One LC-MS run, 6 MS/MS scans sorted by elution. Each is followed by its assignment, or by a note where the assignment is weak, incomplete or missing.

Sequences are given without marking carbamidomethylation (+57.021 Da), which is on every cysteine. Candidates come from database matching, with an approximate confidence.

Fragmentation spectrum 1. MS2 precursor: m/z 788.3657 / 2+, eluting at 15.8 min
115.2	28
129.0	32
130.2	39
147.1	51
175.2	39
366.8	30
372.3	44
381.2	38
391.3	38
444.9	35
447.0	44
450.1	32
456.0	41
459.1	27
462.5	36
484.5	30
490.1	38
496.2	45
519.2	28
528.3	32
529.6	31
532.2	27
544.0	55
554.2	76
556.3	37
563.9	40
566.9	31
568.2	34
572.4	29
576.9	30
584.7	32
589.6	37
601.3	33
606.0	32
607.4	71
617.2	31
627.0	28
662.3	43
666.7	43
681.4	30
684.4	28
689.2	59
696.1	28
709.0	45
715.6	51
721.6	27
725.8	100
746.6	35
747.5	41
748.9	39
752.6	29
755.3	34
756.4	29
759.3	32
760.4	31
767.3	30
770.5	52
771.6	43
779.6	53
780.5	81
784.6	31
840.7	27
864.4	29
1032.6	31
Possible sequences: unknown

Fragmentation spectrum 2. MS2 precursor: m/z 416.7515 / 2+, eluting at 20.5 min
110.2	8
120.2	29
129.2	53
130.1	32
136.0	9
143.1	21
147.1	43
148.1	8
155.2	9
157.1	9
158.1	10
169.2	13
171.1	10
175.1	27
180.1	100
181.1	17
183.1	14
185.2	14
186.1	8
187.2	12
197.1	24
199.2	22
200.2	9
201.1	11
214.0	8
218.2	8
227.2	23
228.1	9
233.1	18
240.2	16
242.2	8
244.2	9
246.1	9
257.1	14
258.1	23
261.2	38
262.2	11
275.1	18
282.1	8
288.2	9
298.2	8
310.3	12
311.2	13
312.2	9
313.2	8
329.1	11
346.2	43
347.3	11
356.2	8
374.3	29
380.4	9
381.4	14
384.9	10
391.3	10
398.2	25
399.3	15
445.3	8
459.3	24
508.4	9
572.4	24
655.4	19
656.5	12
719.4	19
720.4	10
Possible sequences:
1. IM[+15.9949]LIAQK, 0.98
Formula: C37H69N9O10S; Precursor error: -0.4 ppm; Bond coverage: 5 of 6; Order not fixed by the main ion series: I4-A5
Ion assignments:
110.2	8	?
120.2	29	?
129.2	53	y_1-H2O
130.1	32	?
136.0	9	?
143.1	21	?
147.1	43	y_1
148.1	8	?
155.2	9	?
157.1	9	?
158.1	10	?
169.2	13	?
171.1	10	?
175.1	27	?
180.1	100	?
181.1	17	?
183.1	14	?
185.2	14	?
186.1	8	?
187.2	12	?
197.1	24	?
199.2	22	?
200.2	9	?
201.1	11	?
214.0	8	?
218.2	8	?
227.2	23	?
228.1	9	?
233.1	18	a_2
240.2	16	?
242.2	8	?
244.2	9	?
246.1	9	?
257.1	14	?
258.1	23	?
261.2	38	b_2
262.2	11	?
275.1	18	y_2
282.1	8	?
288.2	9	?
298.2	8	?
310.3	12	?
311.2	13	?
312.2	9	?
313.2	8	?
329.1	11	?
346.2	43	y_3 or a_3
347.3	11	?
356.2	8	b_3-H2O
374.3	29	b_3
380.4	9	?
381.4	14	?
384.9	10	?
391.3	10	?
398.2	25	?
399.3	15	?
445.3	8	?
459.3	24	y_4
508.4	9	?
572.4	24	y_5
655.4	19	?
656.5	12	?
719.4	19	y_6
720.4	10	y_6 M+1

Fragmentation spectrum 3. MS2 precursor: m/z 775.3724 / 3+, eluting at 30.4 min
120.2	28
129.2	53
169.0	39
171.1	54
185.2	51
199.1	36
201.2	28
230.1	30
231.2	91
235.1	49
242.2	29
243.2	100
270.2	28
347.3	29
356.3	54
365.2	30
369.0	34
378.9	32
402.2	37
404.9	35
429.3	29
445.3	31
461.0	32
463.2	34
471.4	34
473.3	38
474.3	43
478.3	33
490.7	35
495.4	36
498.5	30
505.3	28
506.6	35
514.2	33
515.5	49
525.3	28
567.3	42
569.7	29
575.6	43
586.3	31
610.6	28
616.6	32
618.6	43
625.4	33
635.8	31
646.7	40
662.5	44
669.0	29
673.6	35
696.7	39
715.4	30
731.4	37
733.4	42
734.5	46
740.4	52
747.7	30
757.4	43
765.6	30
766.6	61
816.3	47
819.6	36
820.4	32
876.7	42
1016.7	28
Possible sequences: no reliable match

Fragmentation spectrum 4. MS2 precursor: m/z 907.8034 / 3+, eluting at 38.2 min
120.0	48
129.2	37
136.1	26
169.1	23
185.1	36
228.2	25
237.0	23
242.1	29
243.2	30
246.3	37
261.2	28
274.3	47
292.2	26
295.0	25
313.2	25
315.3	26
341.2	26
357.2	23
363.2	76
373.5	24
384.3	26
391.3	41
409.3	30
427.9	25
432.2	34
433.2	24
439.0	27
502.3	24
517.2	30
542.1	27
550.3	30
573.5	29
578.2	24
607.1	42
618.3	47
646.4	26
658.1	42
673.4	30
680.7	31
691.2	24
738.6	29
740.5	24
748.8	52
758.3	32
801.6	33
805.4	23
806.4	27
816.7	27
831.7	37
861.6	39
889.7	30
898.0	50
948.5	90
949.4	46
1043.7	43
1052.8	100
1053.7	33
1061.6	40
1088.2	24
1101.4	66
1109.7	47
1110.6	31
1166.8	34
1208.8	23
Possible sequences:
1. FSGVINPTNINKNNFISSTQIADAR, 0.99
Formula: C118H189N35O39; Precursor error: +0.1 ppm; Bond coverage: 12 of 24; Order not fixed by the main ion series: F1-G3, P7-I10, N11-N14, S18-T19, Q20-I21, A22-D23, A24-R25
Ion assignments:
120.0	48	F immonium
129.2	37	?
136.1	26	?
169.1	23	?
185.1	36	?
228.2	25	y_2-H2O
237.0	23	?
242.1	29	?
243.2	30	?
246.3	37	y_2
261.2	28	?
274.3	47	?
292.2	26	b_3
295.0	25	?
313.2	25	?
315.3	26	?
341.2	26	?
357.2	23	?
363.2	76	?
373.5	24	?
384.3	26	?
391.3	41	b_4
409.3	30	?
427.9	25	?
432.2	34	y_4
433.2	24	?
439.0	27	?
502.3	24	?
517.2	30	?
542.1	27	?
550.3	30	?
573.5	29	?
578.2	24	?
607.1	42	?
618.3	47	b_6
646.4	26	?
658.1	42	?
673.4	30	y_6
680.7	31	?
691.2	24	?
738.6	29	?
740.5	24	y_20^3
748.8	52	?
758.3	32	?
801.6	33	?
805.4	23	?
806.4	27	?
816.7	27	?
831.7	37	?
861.6	39	y_8
889.7	30	?
898.0	50	?
948.5	90	y_9
949.4	46	y_9 M+1
1043.7	43	b_10
1052.8	100	y_19^2
1053.7	33	?
1061.6	40	y_10
1088.2	24	?
1101.4	66	?
1109.7	47	y_20^2
1110.6	31	?
1166.8	34	?
1208.8	23	y_11

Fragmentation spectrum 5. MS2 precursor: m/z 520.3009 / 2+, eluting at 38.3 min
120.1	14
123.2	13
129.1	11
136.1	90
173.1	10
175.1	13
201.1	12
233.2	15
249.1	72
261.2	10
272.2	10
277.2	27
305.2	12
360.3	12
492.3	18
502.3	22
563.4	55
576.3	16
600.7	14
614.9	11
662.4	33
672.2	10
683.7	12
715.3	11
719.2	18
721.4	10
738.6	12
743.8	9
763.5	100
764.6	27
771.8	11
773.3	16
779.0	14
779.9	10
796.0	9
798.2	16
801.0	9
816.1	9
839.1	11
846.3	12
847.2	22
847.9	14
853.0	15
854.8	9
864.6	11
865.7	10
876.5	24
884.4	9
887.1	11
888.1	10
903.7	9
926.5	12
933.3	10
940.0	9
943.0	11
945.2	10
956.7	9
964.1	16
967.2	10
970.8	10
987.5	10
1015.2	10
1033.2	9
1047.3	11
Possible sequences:
1. YLSLPYKR, 0.35
2. something unlisted, 0.65
Ion assignments:
120.1	14	?
123.2	13	?
129.1	11	?
136.1	90	?
173.1	10	?
175.1	13	y_1
201.1	12	?
233.2	15	?
249.1	72	a_2
261.2	10	?
272.2	10	?
277.2	27	b_2
305.2	12	?
360.3	12	?
492.3	18	?
502.3	22	?
563.4	55	y_4
576.3	16	?
600.7	14	?
614.9	11	?
662.4	33	?
672.2	10	?
683.7	12	?
715.3	11	?
719.2	18	?
721.4	10	?
738.6	12	?
743.8	9	?
763.5	100	y_6
764.6	27	y_6 M+1
771.8	11	?
773.3	16	?
779.0	14	?
779.9	10	?
796.0	9	?
798.2	16	?
801.0	9	?
816.1	9	?
839.1	11	?
846.3	12	?
847.2	22	?
847.9	14	?
853.0	15	?
854.8	9	?
864.6	11	?
865.7	10	?
876.5	24	y_7
884.4	9	?
887.1	11	?
888.1	10	?
903.7	9	?
926.5	12	?
933.3	10	?
940.0	9	?
943.0	11	?
945.2	10	?
956.7	9	?
964.1	16	?
967.2	10	?
970.8	10	?
987.5	10	?
1015.2	10	?
1033.2	9	?
1047.3	11	?

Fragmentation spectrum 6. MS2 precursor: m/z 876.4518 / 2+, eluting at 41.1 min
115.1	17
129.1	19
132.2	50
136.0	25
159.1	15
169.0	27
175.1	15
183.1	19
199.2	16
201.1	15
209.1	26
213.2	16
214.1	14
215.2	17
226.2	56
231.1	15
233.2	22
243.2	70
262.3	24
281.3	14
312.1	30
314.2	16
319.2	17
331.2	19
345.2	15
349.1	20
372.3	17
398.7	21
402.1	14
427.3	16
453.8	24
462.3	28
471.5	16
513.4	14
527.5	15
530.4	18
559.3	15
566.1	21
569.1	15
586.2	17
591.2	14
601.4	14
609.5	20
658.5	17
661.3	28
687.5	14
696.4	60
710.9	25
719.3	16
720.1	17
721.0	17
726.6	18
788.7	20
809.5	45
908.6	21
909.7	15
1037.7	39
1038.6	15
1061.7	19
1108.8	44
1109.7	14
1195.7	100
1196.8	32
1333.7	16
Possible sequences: unknown

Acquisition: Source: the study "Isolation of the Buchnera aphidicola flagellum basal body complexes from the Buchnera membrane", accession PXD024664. Sample source (organism): Buchnera aphidicola str. APS (Acyrthosiphon pisum). Recorded for this sample: strain: APS (symbiont of Acyrthosiphon pisum); material: Buchnera cells isolated from pea aphids; host: Acyrthosiphon pisum line LSR1, 4th instar. The digest was prepared with trypsin. Spectrometer: Orbitrap Fusion. The fragment scans are low resolution (about ±0.5 m/z).